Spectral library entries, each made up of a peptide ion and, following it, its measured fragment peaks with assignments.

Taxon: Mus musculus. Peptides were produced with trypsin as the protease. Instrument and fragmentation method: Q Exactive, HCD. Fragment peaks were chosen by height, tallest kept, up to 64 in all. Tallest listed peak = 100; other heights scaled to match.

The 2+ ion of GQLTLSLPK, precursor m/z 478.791
```text
120.081	68
124.039	5
129.066	24
129.102	32 = y1-H2O
130.086	13 = y1-NH3
136.076	22
141.066	11
142.123	3
143.118	5
147.113	26 = y1
152.034	24
157.134	4
158.092	8 = a2
169.061	48 = b2-NH3
169.134	7
173.128	14
175.119	27
177.102	21
181.061	8
185.128	5
186.087	63 = b2
187.144	28
197.128	17
199.180	11
201.123	15
205.098	6
215.139	26
216.098	25
217.154	3
226.154	22 = y2-H2O
227.176	8
228.134	3
237.123	4
244.165	100 = y2
248.160	7
254.149	9
262.118	4
284.160	19 = int(TLS-H2O)
294.181	11
296.197	6
302.169	11 = int(TLS)
310.212	5
329.181	3
347.178	5
357.250	10 = y3
359.193	3
379.233	8
386.203	3
393.248	4
397.243	19
403.232	5
415.254	6 = int(LTLS)
444.281	17 = y4
510.328	5
516.314	14
557.367	13 = y5
604.328	11
617.360	4
629.398	19
658.413	25 = y6
730.443	7
742.482	22
751.398	6
771.500	16 = y7
```
Estimated confidence: 0.99

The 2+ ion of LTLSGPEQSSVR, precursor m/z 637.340
```text
120.081	63
125.107	4
129.103	33
130.086	11
131.118	8
136.076	26
141.102	7
142.123	10
143.118	4
147.113	17
152.107	4
155.082	8 = int(GP)
158.093	17 = y1-NH3
169.134	9
171.112	6
173.129	10 = int(LS-CO)
175.119	61 = y1
185.165	17
187.144	43 = a2
197.128	36 = b2-H2O
200.103	4
200.139	5
201.124	12 = int(LS)
204.134	4
215.139	37 = b2
216.134	20
219.149	23
227.103	7 = int(PE)
242.151	12
246.155	4
247.144	10
262.118	8
270.145	8
272.173	16
283.141	4
286.141	9
299.172	8
301.188	11
310.213	10 = b3-H2O
355.161	7 = int(PEQ)
378.177	9
398.238	25
401.706	18 = y7^2
448.250	14 = y4
564.273	7
576.310	18 = y5
602.306	8
603.296	8
619.323	8
620.323	13
631.358	7
651.309	12
705.357	9 = y6
765.349	24
802.407	37 = y7
859.427	75 = y8
912.419	17
928.453	9 = y9-H2O
946.460	100 = y9
1026.455	20
1045.473	4
1059.545	42 = y10
1073.576	8
1160.590	9 = y11
```
Estimated confidence: 0.99

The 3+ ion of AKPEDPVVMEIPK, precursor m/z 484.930
```text
120.081	25
127.086	22
129.066	8
129.102	66 = y1-H2O
130.086	17 = y1-NH3
136.075	7
145.097	15
147.112	30 = y1
155.081	15
155.118	14
169.133	7
171.113	6
173.092	8
173.128	5
175.119	24
183.150	5
187.144	23
197.128	17
199.180	6
200.138	5 = b2
203.121	20
215.139	14
216.369	17
226.154	20 = y2-H2O
227.102	7
231.116	22
233.095	7
240.098	8
244.139	5
244.165	100 = y2
244.191	6
260.196	6
261.090	16
268.163	5
274.188	5
278.153	6
329.194	5
330.692	5
342.129	52 = int(PED)
360.159	33 = int(VME)
371.192	5
383.197	5
405.177	6
425.222	15
426.232	6 = b4
468.271	6
495.255	6
518.275	5
523.248	6 = b5-H2O
536.250	5
538.253	14 = int(PEDPV)
541.260	21 = b5
553.279	7
563.331	7
617.333	14 = y5
631.381	13
638.318	5 = b6
682.325	25
700.440	18
716.396	21 = y6
737.382	14 = b7
768.434	6
795.398	8
854.390	5
```
Estimated confidence: 0.99

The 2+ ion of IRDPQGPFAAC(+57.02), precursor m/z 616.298
```text
120.082	4 = immonium F
133.043	20 = immonium C(cam)
133.061	10
143.118	4
155.082	3
157.077	8
162.022	23
175.087	18
175.119	12
179.048	100 = y1
179.066	3
202.083	2
216.606	11
217.134	4
228.097	2
243.149	27
245.126	3
246.157	2
250.086	32 = y2
253.167	10 = b2-NH3
270.160	17
270.192	7 = b2
274.154	3
288.170	50
288.203	4
296.774	2
298.156	10
302.150	4 = int(GPF)
312.130	3
313.233	2
316.167	17 = int(PFA)
321.122	3 = y3
325.663	3 = b6-NH3^2
374.192	3 = b7-NH3^2
382.706	5 = b7^2
385.219	20 = b3
392.171	9
397.222	3
411.199	2
415.237	4
442.243	3
505.255	12
582.334	9 = a5
610.333	15 = b5
639.353	4 = a6
642.309	4
650.326	8 = b6-NH3
667.352	20 = b6
709.438	12
729.346	8
738.392	2
799.363	3
816.379	34
883.484	25 = a8
897.421	3
911.471	20 = b8
915.448	36
916.439	14
954.516	44 = a9
955.536	16
982.511	20 = b9
1025.550	37 = a10
1028.527	9
1053.550	11 = b10
```
Estimated confidence: 0.99